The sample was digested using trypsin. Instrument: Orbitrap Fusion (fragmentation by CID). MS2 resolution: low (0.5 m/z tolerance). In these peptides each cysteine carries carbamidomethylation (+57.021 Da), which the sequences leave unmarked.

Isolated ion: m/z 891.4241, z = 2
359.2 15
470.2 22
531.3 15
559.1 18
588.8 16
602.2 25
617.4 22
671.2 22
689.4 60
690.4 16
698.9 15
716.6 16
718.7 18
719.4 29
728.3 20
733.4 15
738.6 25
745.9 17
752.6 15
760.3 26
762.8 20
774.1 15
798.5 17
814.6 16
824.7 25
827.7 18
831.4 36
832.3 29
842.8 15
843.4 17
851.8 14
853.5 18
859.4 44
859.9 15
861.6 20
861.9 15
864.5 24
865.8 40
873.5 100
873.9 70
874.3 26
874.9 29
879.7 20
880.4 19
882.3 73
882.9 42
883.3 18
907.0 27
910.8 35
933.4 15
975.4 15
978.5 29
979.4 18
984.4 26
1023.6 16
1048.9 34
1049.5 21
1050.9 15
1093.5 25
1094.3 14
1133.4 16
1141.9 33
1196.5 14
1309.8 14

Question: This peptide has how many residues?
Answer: 17 residues.

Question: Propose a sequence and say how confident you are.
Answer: SGISQM(+15.99)LAM(+15.99)AASNEALR, very strong, 99%

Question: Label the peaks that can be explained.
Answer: parent-18^2 882.3, y6 689.4, y8 831.4, y9 978.5, y13^2 719.4, y7 760.3, b6-18 or y5 602.2, b11 1093.5, y4-18 470.2, y10 1049.5, y14^2 762.8, y9 M+1 979.4, y6 M+1 690.4, y3 359.2, b9-18 933.4, b7 733.4, b11 M+1 1094.3

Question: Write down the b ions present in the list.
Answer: b7 and b11.

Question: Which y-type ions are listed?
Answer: y3, y6, y7, y8, y9, y10, y13 and y14.